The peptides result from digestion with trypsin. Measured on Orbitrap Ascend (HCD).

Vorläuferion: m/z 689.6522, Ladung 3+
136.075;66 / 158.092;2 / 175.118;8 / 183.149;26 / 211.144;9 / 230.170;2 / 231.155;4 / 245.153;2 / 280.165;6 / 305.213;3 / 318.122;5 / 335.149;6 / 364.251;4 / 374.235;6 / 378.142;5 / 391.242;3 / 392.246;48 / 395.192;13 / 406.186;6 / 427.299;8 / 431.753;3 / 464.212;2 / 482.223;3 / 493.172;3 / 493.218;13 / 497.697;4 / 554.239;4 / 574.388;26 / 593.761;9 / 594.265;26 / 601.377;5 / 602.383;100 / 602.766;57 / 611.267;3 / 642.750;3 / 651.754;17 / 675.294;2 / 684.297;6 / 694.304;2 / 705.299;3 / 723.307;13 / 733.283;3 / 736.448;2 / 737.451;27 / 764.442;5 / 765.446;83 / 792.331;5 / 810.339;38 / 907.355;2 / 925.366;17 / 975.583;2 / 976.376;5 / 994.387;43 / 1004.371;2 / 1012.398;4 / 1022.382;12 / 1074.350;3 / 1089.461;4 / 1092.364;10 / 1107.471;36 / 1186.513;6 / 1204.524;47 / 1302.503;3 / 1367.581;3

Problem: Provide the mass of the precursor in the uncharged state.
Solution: Using (m/z − 1.00728) × 3, the mass is 2065.935 Da.

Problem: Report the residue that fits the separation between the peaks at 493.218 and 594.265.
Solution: Gap of 101.047 observed, consistent with residue mass 101.048 for threonine (T).

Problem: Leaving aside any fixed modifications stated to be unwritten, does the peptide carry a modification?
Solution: Yes, the following: a TMTpro tag on the N-terminus, phosphorylation on S7 and carbamidomethylation on C14.

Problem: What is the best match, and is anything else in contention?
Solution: [TMTpro]-SPIYPLS[Phospho]DSETSAC[Carbamidomethyl]R
Est. probability: 99%

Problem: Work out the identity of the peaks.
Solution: b3 at 602.38 | b4 at 765.45 | Imm-Y at 136.08 | y11-H3PO4²⁺ at 602.77 | b1 at 392.25 | y11-H3PO4 at 1204.52 | y9-H3PO4 at 994.39 | y7 at 810.34 | y10-H3PO4 at 1107.47 | a4 at 737.45 | y5 at 594.27 | a3 at 574.39 | internal PI-CO at 183.15 | y11²⁺ at 651.75 | y8 at 925.37 | y4 at 493.22 | y6 at 723.31 | y9 at 1092.36 | internal PI at 211.14 | y1 at 175.12 | y2 at 335.15 | y12-H3PO4²⁺ at 684.30 | y3 at 406.19 | y2-NH3 at 318.12 | y7-H2O at 792.33 | internal PLS[Phospho] at 378.14 | y10-H3PO4²⁺ at 554.24 | a1 at 364.25 | y9-H3PO4²⁺ at 497.70 | intact tag at 305.21 | y11-H2O²⁺ at 642.75 | y12-H3PO4 at 1367.58 | internal PLS[Phospho]D at 493.17 | y12²⁺ at 733.28 | y11 at 1302.50 | y6-H2O at 705.30 | y9-H2O at 1074.35 | y1-NH3 at 158.09 | y8-H2O at 907.36 | b6 at 975.58

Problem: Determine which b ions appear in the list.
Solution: b1, b3, b4 and b6.

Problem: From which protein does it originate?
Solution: DENN domain-containing protein 2B (DENND2B, P78524), residues 42 to 56.